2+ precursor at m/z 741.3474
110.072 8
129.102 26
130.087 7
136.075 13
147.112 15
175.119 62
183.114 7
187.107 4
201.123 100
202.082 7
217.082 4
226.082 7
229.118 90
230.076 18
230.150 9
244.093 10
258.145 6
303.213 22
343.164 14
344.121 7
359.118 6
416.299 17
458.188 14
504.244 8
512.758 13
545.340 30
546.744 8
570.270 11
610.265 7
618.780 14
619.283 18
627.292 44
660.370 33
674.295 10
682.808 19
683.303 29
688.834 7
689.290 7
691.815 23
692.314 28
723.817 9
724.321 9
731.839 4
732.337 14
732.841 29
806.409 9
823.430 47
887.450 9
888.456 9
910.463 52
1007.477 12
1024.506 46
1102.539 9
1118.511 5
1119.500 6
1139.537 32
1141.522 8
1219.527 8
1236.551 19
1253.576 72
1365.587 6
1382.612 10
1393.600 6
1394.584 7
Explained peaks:
- y1 +R, 175.12
- y2 +K, 303.21
- y3 +L, 416.30
- y4 +E, 545.34
- y5 +D, 660.37
- y6 +Y, 823.43
- y7 +S, 910.46
- y8 +N, 1024.51
- y8++, 512.76
- y9 +D, 1139.54
- y9++, 570.27
- y10 +N, 1253.58
- y10++, 627.29
- y11 +E, 1382.61
- y11++, 691.82
- b2 +VE, 229.12
- b3 +N, 343.16
- b4 +D, 458.19
- y6-NH3, 806.41
- y8-NH3, 1007.48
- y8-NH3++, 504.24
- y10-NH3, 1236.55
- y10-NH3++, 618.78
- y11-NH3, 1365.59
- y11-H2O++, 682.81
- y11-NH3++, 683.30
- a2, 201.12
- precursor-H2O++, 732.34
- precursor-NH3++, 732.84
- internal NS, 202.08
- internal EN-H2O, 226.08
- internal ND, 230.08
- internal EN, 244.09
- internal NDN, 344.12
- internal END, 359.12
- Y immonium, 136.08
- y10-NH3++ M+1, 619.28
- y11++ M+1, 692.31
Hits:
* VENDNSYDELKR, probability 0.99
Mods: none; Error: +0.6 ppm; Cleavages seen: 11 of 11; Order not shown by the fragments: none

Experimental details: Species sampled: Homo sapiens. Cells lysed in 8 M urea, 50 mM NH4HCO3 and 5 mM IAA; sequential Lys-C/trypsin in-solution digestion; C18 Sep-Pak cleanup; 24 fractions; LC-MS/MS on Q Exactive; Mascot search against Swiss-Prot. Experimental condition: run type: fraction series; strain: Hep3B; material: cells; health: hepatocellular carcinoma; method: Q Exactive, data-dependent LC-MS/MS; fraction: fraction 14. The technique used to fragment the peptides was HCD.